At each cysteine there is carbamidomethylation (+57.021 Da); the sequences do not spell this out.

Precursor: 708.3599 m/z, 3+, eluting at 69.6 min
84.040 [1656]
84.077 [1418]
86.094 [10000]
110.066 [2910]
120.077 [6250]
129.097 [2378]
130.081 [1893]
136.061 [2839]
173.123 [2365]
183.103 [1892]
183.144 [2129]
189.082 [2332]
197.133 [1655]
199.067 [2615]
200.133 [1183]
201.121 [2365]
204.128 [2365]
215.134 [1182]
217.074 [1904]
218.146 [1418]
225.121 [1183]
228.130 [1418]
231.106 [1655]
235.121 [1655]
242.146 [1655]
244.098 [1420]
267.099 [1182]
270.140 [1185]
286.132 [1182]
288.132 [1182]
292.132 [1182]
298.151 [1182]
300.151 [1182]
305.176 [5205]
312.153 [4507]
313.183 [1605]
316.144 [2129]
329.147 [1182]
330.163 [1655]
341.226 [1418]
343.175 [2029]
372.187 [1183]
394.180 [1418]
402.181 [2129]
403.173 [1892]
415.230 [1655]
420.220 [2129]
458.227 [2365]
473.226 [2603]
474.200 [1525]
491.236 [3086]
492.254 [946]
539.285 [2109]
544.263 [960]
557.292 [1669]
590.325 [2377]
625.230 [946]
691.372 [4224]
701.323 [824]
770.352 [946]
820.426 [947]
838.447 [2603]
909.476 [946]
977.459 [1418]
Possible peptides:
- DTLQVLSDLNDAFTVADTGK - 0.99
PTMs: none; Elemental formula: C91H147N23O35; Calculated mass: 2122.0430 Da; Backbone bonds with an ion: 12 of 19; Stretches of unproven order: D1-T2, L6-D11, G19-K20
Fragment assignments:
- 86.094: immonium L/I
- 130.081: y1-NH3
- 189.082: a2
- 199.067: b2-H2O
- 201.121: int(LS)
- 204.128: y2
- 217.074: b2
- 228.130: int(QV)
- 242.146: int(LQ)
- 305.176: y3
- 312.153: b3-H2O
- 330.163: b3
- 403.173: y4-NH3
- 420.220: y4
- 458.227: b4
- 473.226: y5-H2O
- 491.236: y5
- 539.285: b5-H2O
- 557.292: b5
- 590.325: y6
- 691.372: y7
- 820.426: y8-H2O
- 838.447: y8
- 909.476: y9

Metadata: Proteolysis was carried out with trypsin.